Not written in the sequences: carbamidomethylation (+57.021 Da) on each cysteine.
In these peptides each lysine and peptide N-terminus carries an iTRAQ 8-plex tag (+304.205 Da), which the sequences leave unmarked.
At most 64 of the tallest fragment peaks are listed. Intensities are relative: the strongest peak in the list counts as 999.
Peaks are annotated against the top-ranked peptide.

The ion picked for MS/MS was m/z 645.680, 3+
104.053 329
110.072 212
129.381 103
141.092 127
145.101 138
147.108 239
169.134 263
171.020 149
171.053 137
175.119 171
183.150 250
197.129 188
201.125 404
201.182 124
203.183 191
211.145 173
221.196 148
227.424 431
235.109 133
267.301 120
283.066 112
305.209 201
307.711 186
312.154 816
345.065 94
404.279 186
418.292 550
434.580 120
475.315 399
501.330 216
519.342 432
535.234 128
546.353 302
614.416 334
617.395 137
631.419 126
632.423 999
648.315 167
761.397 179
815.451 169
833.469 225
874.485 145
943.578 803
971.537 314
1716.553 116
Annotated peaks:
y1 +R 175.119
y4 +ECA 535.234
y5 +L 648.315
y6 +L 761.397
y7 +L 874.485
y8 +P 971.537
b1 +V 404.279
b2 +A 475.315
b3 +A 546.353
b4 +A 617.395
b6 +ES 833.469
b6-H2O 815.451
imm(M) 104.053
Best match: VAAAESMPLLLECAR [99%]
PTMs: only the fixed ones; Calculated mass: 1934.0272 Da; Intensity explained: 25%; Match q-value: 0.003; Precursor neutral mass: 1934.018 Da; Order not shown by the fragments: E5-S6, E12-A14

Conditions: Taxon: Capra hircus. The sample: strain: Anhui white goat; material: ovary; itraq mix: prepubertal and pubertal ovaries. The protein sample was treated with trypsin for digestion. Recorded on Q Exactive HF.